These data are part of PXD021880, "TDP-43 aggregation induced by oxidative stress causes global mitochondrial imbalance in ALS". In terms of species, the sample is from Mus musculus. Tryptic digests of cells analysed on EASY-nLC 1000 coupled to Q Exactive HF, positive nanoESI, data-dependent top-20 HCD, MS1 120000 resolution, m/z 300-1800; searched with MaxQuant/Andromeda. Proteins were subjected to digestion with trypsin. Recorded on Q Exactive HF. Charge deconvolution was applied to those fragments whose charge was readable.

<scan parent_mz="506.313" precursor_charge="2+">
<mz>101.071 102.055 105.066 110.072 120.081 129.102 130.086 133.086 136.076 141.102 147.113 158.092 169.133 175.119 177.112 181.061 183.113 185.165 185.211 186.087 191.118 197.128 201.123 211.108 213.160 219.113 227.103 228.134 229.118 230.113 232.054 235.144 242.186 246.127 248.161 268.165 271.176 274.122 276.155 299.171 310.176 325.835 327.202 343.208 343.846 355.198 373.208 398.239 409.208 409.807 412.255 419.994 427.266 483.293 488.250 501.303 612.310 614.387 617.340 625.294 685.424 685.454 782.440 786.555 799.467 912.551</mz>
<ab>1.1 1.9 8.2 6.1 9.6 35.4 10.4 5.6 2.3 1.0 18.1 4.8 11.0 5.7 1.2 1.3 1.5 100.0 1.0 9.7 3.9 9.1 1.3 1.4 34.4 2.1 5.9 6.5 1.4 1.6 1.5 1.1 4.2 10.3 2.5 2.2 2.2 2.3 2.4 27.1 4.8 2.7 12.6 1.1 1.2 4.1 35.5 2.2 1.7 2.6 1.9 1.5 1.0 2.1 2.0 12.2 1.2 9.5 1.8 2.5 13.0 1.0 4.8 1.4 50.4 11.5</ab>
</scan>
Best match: VLNALKPEK
Certainty: confident, 99%
Runners-up: none in contention
Modified residues: none | Formula: C46H82N12O13 | Calculated mass: 1010.6124 Da | From protein: Monofunctional C1-tetrahydrofolate synthase, mitochondrial (Mthfd1l, Q3V3R1) | Location: 168-176 | Species: Mus musculus | Measured neutral mass: 1010.611 Da
Peaks accounted for: [(185.165, "a2"), (799.467, "y7"), (373.208, "y3"), (129.102, "y1-H2O"), (213.160, "b2"), (299.171, "LNA internal"), (147.113, "y1"), (685.424, "y6"), (327.202, "b3"), (501.303, "y4"), (912.551, "y8"), (130.086, "y1-NH3"), (186.087, "NA internal"), (614.387, "y5"), (228.134, "LN internal"), (227.103, "PE internal"), (782.440, "y7-NH3"), (310.176, "b3-NH3"), (158.092, "NA-CO internal"), (242.186, "LK internal"), (355.198, "y3-H2O"), (276.155, "y2"), (398.239, "b4"), (483.293, "y4-H2O"), (412.255, "LNAL internal"), (102.055, "immonium E"), (427.266, "NALK internal")]